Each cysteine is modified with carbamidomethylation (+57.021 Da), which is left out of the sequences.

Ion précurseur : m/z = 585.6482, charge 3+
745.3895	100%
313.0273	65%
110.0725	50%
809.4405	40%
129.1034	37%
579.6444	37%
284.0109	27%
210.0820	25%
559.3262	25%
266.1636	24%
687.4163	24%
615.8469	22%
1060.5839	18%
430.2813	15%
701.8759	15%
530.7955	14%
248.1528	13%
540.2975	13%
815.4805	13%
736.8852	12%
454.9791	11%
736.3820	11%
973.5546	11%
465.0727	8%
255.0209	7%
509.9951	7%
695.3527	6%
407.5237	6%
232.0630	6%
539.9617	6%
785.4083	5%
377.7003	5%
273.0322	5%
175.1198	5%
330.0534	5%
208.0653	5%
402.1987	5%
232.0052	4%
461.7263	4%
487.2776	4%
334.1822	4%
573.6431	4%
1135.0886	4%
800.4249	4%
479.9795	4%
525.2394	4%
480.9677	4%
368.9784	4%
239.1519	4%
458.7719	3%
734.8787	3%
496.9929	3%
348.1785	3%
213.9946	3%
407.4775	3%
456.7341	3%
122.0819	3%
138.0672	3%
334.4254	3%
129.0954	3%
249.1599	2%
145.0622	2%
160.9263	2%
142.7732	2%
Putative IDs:
#1 HKSGDGLSGTQKEAALR	very strong, 99%
Calculated mass: 1753.9071 Da; Matched intensity: 61%; Source protein: APOBEC1 complementation factor (A1CF, Q9NQ94); Taxon: Homo sapiens; Neutral mass: 1753.923 Da
Fragment annotation: 745.3895 y15++, 110.0725 imm. H, 809.4405 y16++, 579.6444 prec-H2O+++, 559.3262 y5+, 266.1636 b2+, 687.4163 y6+, 615.8469 y12++, 1060.5839 y10+, 430.2813 y4+, 701.8759 y14++, 530.7955 y10++, 248.1528 b2-H2O+, 815.4805 y7+, 736.8852 y15-NH3++, 736.3820 y15-H2O++, 973.5546 y9+, 695.3527 b7+, 539.9617 y16+++, 175.1198 y1+, 461.7263 b10-H2O++, 487.2776 y9++, 800.4249 y16-H2O++, 525.2394 b5+, 458.7719 y8++, 348.1785 b7++, 145.0622 SG internal

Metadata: Sample species: Homo sapiens. Peptide fragmentation: HCD.